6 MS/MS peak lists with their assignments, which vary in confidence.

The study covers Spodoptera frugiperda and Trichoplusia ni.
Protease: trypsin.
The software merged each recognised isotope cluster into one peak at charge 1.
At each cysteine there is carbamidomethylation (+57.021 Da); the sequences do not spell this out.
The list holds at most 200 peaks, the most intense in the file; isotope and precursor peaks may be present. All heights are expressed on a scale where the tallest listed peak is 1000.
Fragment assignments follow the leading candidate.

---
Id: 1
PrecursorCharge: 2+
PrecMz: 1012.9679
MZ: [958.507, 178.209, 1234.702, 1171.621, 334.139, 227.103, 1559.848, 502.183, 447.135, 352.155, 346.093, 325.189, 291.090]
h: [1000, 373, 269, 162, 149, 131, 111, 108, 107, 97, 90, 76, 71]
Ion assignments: y(8) = 958.507 | y(10) = 1171.621 | b(4) = 447.135 | int PNL = 325.189
Ranking: {"TDDDMYINVPNLMENLK": "60%"}

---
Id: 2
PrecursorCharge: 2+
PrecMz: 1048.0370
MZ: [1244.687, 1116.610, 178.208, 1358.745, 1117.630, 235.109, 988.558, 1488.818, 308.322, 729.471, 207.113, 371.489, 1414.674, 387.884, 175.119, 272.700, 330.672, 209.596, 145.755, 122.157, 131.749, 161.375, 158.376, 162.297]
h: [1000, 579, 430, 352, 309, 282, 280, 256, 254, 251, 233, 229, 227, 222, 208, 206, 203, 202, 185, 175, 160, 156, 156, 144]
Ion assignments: y(11) = 1244.687 | y(10) = 1116.610 | b(2) = 235.109 | y(9) = 988.558 | y(13) = 1488.818 | y(7) = 729.471 | a(2) = 207.113 | y(1) = 175.119
Ranking: {"SFVDSAMLQQMQVAGLLTR": "90%"}

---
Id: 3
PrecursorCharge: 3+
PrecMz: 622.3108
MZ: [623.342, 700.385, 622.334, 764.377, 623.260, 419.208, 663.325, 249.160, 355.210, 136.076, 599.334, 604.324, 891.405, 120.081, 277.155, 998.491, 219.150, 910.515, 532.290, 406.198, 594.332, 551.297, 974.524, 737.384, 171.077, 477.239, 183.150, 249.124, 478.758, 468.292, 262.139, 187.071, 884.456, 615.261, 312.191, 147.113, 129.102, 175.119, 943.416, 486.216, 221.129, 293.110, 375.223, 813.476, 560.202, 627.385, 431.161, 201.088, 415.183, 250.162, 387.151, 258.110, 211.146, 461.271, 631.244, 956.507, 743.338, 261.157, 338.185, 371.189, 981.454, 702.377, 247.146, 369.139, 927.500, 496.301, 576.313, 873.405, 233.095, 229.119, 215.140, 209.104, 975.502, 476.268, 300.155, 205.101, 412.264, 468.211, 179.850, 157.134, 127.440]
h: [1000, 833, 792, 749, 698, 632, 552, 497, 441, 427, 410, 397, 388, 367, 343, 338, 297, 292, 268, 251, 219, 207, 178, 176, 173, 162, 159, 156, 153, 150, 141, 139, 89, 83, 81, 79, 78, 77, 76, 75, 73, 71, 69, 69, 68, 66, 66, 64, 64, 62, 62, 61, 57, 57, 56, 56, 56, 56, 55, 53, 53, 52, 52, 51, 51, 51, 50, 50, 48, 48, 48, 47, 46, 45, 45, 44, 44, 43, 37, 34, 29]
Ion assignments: y(6)-64 = 700.385 | y(6) = 764.377 | y(3) = 419.208 | y(5) = 663.325 | a(2) = 249.160 | y(3)-64 = 355.210 | imm. Y = 136.076 | y(5)-64 = 599.334 | b(8) = 891.405 | b(2) = 277.155 | y(8)-64 = 910.515 | y(4) = 532.290 | b(3) = 406.198 | y(8) = 974.524 | b(4) = 477.239 | y(8)-18^2 = 478.758 | y(4)-64 = 468.292 | int PLT = 312.191 | y(1) = 175.119 | int GELD = 415.183 | a(2) M+1 = 250.162 | int EAGE = 387.151 | int EAG = 258.110 | y(8)-18 = 956.507 | b(8)-18 = 873.405 | int GEL = 300.155
Ranking: {"LYEAGELDPLTMLPM[+15.9949]R": "99%"}

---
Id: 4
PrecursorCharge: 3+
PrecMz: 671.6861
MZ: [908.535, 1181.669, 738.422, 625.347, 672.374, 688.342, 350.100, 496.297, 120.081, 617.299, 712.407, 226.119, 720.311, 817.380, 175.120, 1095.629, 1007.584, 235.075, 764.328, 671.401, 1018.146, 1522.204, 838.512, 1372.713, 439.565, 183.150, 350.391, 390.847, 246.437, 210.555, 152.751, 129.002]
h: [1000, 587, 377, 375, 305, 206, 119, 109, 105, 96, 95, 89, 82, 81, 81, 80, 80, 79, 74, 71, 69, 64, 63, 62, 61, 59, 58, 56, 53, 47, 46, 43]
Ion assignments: y(8) = 908.535 | y(11) = 1181.669 | y(6) = 738.422 | y(5) = 625.347 | b(3) = 350.100 | y(4) = 496.297 | y(1) = 175.120 | y(9) = 1007.584 | b(2) = 235.075
Ranking: {"M[+15.9949]SDIQQISSVGLLELAHR": "99%"}

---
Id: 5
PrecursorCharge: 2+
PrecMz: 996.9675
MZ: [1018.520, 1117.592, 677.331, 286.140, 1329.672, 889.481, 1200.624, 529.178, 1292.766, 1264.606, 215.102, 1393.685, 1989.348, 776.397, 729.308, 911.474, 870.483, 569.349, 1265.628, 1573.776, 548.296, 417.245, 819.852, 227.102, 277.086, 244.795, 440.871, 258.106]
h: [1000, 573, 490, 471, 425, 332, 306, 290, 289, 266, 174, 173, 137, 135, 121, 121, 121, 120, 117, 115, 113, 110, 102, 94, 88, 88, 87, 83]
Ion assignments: y(8) = 1018.520 | y(9) = 1117.592 | y(5) = 677.331 | b(3) = 286.140 | y(11)-64 = 1329.672 | y(7) = 889.481 | y(10)-64 = 1200.624 | y(10) = 1264.606 | b(2) = 215.102 | y(11) = 1393.685 | y(6) = 776.397 | b(7) = 729.308 | y(4) = 548.296 | y(3) = 417.245 | int EM[+15.9949] = 277.086
Ranking: {"VDAADQEM[+15.9949]VELVEMEIR": "99%"}

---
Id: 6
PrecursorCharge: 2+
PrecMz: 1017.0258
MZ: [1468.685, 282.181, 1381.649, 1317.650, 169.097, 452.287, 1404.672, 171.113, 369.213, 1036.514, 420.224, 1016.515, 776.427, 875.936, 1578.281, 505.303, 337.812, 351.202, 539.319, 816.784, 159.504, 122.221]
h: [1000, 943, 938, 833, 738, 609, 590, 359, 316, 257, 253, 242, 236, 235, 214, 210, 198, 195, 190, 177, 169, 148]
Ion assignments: y(13) = 1468.685 | int ALP = 282.181 | y(12) = 1381.649 | y(12)-64 = 1317.650 | int PA = 169.097 | b(5) = 452.287 | b(2) = 171.113 | int PALS = 369.213 | y(9) = 1036.514 | y(3) = 420.224 | y(7) = 776.427
Ranking: {"VALPALSPTM[+15.9949]EMGSIVSWK": "85%"}